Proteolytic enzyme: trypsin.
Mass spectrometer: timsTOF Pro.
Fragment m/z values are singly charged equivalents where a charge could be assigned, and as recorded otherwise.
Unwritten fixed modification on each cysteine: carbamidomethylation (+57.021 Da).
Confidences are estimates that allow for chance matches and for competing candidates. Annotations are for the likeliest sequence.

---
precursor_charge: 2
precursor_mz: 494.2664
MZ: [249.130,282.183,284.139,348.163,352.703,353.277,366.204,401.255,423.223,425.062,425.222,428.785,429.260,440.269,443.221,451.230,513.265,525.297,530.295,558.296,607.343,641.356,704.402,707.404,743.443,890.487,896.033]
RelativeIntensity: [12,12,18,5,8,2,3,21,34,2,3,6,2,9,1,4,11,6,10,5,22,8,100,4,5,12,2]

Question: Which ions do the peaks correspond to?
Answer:
423.223	y3+
607.343	y5+
704.402	y6+
352.703	y6++
890.487	y7+
284.139	b2+
282.183	int(PLA)
558.296	int(PLAFE)

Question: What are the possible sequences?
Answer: PWPLAFEK
Confidence in the match: 98%

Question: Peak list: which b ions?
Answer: b2.

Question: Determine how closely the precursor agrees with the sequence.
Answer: Theory gives m/z 494.2686; the error is then -4.4 ppm.

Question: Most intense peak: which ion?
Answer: The signal at m/z 704.402 corresponds to y6+, namely the last 6 residues (PLAFEK), charge 1+.

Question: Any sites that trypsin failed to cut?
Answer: Missed sites: 0.